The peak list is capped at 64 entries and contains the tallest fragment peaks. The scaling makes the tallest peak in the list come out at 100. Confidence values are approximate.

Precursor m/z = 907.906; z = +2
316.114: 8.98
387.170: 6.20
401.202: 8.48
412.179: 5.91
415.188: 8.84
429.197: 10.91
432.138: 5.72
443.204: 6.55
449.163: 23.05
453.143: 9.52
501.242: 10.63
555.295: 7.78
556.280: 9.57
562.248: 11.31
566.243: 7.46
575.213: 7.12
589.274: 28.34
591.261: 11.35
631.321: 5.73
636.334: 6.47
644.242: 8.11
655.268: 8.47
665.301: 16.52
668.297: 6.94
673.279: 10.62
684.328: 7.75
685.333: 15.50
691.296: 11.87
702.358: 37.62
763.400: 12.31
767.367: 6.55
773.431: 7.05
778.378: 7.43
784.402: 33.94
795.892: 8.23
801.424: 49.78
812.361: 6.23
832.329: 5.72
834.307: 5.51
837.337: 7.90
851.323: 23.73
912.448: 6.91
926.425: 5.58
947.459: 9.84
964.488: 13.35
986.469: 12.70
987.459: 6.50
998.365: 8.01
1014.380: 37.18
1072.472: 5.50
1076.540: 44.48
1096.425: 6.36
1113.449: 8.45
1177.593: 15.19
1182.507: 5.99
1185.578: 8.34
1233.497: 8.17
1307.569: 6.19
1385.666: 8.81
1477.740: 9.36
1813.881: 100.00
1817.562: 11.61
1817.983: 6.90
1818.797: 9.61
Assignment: ANQQFLVYC[Carbamidomethyl]EIDGSGN
P(correct): 0.90
Next best: none
Elemental formula: C77H115N21O28S
Intensity explained: 40%
Bond coverage: 7 of 15
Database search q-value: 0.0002
Protein's organism: Homo sapiens
Measured neutral mass: 1813.797 Da
Order not fixed by the main ion series: A1-F5, D12-N16
Fragment ions:
- y(5), 449.16
- y(6), 562.25
- y(7), 691.30
- y(8), 851.32
- y(9), 1014.38
- y(10), 1113.45
- b(5), 589.27
- b(6), 702.36
- b(7), 801.42
- b(8), 964.49
- y(5)-NH3, 432.14
- y(7)-H2O, 673.28
- y(10)-NH3, 1096.43
- b(6)-NH3, 685.33
- b(7)-NH3, 784.40
- b(8)-NH3, 947.46
- a(7), 773.43
- internal YC[Carbamidomethyl]E, 453.14

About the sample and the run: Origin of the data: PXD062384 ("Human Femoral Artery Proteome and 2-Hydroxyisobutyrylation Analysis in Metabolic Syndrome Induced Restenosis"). Sample: Homo sapiens. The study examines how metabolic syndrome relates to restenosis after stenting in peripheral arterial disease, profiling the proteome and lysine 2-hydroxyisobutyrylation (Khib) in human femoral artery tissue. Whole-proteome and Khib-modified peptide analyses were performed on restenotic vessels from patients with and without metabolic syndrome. The peptides result from digestion with trypsin. Data acquired on timsTOF Pro. Peaks come from MaxQuant's processed lists, in which most multiply charged fragments are given as 1+.